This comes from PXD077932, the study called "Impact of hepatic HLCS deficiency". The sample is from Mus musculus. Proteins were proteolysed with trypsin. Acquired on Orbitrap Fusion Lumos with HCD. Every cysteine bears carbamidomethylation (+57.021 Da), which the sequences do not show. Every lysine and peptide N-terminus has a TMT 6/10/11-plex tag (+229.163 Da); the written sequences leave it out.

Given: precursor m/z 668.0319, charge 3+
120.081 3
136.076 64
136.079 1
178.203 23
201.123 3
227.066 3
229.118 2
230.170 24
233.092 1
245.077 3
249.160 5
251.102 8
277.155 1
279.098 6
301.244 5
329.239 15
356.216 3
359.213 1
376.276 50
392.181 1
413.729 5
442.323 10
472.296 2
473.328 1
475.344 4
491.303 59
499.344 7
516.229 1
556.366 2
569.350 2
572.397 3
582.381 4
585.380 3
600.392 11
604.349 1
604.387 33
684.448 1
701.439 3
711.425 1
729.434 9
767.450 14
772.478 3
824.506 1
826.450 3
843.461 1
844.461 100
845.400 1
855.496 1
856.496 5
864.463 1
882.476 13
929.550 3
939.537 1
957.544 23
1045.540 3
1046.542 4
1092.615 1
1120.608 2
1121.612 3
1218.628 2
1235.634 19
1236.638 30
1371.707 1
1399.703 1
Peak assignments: 376.276 y1 +K; 491.303 y2 +D; 604.387 y3 +I; 767.450 y4 +Y; 882.476 y5 +D; 1045.540 y6 +Y; 329.239 b1 +V; 442.323 b2 +L; 499.344 b3 +G; 600.392 b4 +T; 729.434 b5 +E; 844.461 b6 +D; 957.544 b7 +L; 1120.608 b8 +Y; 1235.634 b9 +D; 864.463 y5-H2O; 582.381 b4-H2O; 711.425 b5-H2O; 826.450 b6-H2O; 939.537 b7-H2O; 301.244 a1; 572.397 a4; 701.439 a5; 929.550 a7; 1092.615 a8; 201.123 internal DL-CO; 227.066 internal ED-H2O; 229.118 internal DL; 245.077 internal ED; 249.160 internal LY-CO; 251.102 internal YD-CO; 277.155 internal LY; 279.098 internal YD; 392.181 internal DLY; 136.076 Imm-Y; 230.170 cleaved tag; 1121.612 b8 isotope
Sequences that fit:
#1 VLGTEDLYDYIDK	high, 99%
Calculated mass: 2001.0712 Da
Precursor mass error: +1.3 ppm
Share of listed intensity explained: 83%
Cleavages seen: 12 of 12
Source protein: Casein kinase II subunit alpha (Csnk2a1, Q60737)
Protein positions: 248-260
Species: Mus musculus
Order not shown by the fragments: none